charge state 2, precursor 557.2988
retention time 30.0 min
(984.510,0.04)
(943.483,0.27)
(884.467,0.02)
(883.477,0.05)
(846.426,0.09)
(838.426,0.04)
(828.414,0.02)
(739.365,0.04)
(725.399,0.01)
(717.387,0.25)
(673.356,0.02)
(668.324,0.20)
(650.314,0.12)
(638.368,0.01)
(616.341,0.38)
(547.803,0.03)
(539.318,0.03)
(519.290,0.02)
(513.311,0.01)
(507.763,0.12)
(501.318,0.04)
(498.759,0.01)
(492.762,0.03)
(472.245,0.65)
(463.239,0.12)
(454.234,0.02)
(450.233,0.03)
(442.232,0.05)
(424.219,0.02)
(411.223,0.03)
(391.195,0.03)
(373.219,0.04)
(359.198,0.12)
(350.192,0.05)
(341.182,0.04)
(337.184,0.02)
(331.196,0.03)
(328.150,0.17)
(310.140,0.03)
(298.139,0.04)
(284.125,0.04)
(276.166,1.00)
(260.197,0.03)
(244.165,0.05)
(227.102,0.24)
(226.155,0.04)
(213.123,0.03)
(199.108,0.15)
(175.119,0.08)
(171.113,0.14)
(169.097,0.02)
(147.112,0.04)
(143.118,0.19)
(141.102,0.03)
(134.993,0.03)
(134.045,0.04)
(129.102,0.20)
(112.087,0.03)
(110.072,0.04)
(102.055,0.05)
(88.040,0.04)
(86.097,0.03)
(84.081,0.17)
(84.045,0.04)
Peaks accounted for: y(1) (175.12), y(2) (276.17), y(3) (391.20), y(4) (519.29), y(5) (616.34), y(6) (717.39), y(6)²⁺ (359.20), y(7) (846.43), y(8) (943.48), y(8)²⁺ (472.25), y(9)²⁺ (507.76), b(2) (171.11), b(8) (838.43), y(6)-H2O²⁺ (350.19), y(7)-H2O (828.41), y(8)-H2O²⁺ (463.24), y(9)-H2O²⁺ (498.76), a(2) (143.12), int. AP-CO (141.10), int. AP (169.10), int. TP (199.11), int. PK (226.16), int. PE (227.10), int. APE (298.14), int. PET-H2O (310.14), int. PET (328.15), int. PKD (341.18), int. TPKD (442.23), int. PETPKD (668.32), imm. E-H2O (84.05), imm. K-NH3 (84.08), imm. D (88.04), imm. E (102.06), imm. R-NH3 (112.09)
Possible peptides:
#1 VAPETPKDTR, 0.99
Modified residues: none | Formula: C47H80N14O17 | Precursor error: +0.4 ppm | Bond coverage: 9 of 9 | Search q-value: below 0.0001 | Neutral mass: 1112.583 Da

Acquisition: Organisms in this study: Macaca mulatta and Rattus norvegicus. The sample: material: dorsolateral prefrontal cortex; time: 25.3 years of age; age group: aged; extract: heat-stable fraction, total lysate (unenriched). Digestion: trypsin. Run on Q Exactive.